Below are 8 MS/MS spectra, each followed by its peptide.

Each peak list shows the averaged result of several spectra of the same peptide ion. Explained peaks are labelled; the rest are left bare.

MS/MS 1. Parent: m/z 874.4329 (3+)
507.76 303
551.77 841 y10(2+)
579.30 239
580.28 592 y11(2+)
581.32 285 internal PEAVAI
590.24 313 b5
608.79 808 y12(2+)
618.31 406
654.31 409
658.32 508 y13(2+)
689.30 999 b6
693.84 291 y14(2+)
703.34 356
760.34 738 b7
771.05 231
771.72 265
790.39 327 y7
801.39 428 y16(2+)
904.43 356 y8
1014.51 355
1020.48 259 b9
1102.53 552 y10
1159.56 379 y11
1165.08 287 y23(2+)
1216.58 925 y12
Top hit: YEPEAVAIFSQAVGGPTNTNDATLR, firm, 99%
Intensity explained: 78%
Bonds covered: 12 of 24
Residues whose order the peaks leave open: Y1-E2, P3-A5, I8-F9, S10-Q11, P16-T17, T19-R25

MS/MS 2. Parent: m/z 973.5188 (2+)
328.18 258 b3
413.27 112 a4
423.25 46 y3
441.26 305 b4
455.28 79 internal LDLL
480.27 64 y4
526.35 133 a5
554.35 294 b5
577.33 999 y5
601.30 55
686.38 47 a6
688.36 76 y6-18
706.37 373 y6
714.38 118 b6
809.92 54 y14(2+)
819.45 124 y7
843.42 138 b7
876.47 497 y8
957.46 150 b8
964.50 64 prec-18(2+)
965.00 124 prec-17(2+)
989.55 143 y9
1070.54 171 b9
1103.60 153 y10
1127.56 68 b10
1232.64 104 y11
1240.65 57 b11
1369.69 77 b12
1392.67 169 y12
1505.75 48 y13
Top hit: VLDLLC[Carbamidomethyl]ENLGLEPGYLK, firm, 99%
Intensity explained: 99%
Bonds covered: 12 of 16
Residues whose order the peaks leave open: V1-D3, Y15-K17

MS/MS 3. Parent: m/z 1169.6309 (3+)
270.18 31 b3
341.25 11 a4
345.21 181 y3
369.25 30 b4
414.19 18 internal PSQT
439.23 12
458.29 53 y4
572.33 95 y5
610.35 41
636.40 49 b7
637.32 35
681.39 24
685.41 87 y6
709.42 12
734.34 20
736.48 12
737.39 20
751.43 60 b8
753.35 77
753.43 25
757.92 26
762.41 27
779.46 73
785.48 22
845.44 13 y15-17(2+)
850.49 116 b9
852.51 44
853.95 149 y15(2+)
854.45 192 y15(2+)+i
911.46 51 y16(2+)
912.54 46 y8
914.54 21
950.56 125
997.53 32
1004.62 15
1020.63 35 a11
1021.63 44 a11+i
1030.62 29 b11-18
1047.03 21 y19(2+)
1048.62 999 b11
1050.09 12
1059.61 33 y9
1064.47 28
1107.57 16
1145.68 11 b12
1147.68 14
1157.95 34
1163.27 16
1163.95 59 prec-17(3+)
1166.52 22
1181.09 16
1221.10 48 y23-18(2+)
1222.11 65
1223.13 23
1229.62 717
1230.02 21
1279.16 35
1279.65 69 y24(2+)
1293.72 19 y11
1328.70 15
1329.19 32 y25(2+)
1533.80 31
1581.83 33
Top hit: VGLVAPVDVVVPPGN[Deamidated]TGLDPSQTSFFQVLNIPTK, good, 90%; else VGLVAPVDVVVPPGNTGLDPSQ[Deamidated]TSFFQVLNIPTK, speculative, 10%
Intensity explained: 59%
Bonds covered: 18 of 33
Residues whose order the peaks leave open: V1-L3, A5-V7, P13-N15, T16-L18, P20-T23, S24-F25, Q27-V28, P32-K34

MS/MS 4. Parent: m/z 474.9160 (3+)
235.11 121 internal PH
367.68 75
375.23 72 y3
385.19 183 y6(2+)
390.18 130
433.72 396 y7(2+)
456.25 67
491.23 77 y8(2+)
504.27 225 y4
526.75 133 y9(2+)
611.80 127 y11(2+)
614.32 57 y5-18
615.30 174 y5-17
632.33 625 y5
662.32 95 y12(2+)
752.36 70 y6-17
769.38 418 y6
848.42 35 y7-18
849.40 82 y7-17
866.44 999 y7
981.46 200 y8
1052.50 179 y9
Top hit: VTGLADPHQESLR, firm, 99%
Intensity explained: 94%
Bonds covered: 9 of 12
Residues whose order the peaks leave open: G3-L4, S11-R13

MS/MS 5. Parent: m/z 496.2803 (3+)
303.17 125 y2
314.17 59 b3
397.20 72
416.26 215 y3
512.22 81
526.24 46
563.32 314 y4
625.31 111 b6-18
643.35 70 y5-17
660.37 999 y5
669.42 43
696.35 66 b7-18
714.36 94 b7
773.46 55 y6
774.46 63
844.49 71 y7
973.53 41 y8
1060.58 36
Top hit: VDVLSEALPFIQR, firm, 99%
Intensity explained: 87%
Bonds covered: 8 of 12
Residues whose order the peaks leave open: V1-V3, L4-S5, Q12-R13

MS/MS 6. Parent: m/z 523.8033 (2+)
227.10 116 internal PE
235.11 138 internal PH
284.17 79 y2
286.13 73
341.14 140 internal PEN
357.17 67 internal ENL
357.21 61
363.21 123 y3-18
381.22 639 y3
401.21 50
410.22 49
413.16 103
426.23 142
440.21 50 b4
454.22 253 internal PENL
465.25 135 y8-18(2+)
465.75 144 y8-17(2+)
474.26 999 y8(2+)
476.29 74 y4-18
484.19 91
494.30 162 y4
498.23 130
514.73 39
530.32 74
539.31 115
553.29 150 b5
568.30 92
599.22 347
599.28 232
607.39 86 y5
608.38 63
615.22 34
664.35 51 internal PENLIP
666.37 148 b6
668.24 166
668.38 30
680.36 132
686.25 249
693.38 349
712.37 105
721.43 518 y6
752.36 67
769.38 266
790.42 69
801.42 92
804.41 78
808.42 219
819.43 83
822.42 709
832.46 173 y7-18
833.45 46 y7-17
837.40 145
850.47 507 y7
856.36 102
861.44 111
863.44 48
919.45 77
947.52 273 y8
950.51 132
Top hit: VPENLIPHK, firm, 99%
Intensity explained: 51%
Bonds covered: 7 of 8
Residues whose order the peaks leave open: H8-K9

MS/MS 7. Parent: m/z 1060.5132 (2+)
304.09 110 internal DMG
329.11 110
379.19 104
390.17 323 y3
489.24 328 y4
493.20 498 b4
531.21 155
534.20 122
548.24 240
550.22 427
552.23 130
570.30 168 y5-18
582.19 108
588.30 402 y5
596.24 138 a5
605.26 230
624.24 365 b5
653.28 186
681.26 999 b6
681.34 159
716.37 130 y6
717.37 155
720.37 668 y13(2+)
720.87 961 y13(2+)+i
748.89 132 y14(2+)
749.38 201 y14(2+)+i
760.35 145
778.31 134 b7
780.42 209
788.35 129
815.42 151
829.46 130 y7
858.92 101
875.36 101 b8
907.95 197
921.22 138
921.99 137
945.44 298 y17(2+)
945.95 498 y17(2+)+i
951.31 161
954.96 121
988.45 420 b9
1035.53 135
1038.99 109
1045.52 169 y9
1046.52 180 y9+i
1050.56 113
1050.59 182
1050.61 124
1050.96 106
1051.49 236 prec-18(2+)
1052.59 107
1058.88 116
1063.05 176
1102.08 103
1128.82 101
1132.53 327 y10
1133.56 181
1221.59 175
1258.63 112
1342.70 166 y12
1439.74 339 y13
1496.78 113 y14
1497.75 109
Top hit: VMFDMGPPISSELQVVSFH, firm, 99%
Intensity explained: 61%
Bonds covered: 13 of 18
Residues whose order the peaks leave open: V1-M2, F3-D4, S11-E12, S17-H19

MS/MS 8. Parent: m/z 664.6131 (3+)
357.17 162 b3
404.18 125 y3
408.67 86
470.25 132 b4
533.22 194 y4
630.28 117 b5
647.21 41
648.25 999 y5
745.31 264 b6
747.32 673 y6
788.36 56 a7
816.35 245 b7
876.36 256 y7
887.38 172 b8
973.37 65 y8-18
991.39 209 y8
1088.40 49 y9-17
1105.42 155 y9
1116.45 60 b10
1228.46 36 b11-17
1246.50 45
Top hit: VQELC[Carbamidomethyl]DAANDEVDENDR, firm, 99%
Intensity explained: 96%
Bonds covered: 12 of 16
Residues whose order the peaks leave open: V1-E3, N15-R17

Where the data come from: Taxonomy: Zea mays. The fragmentation method was CID.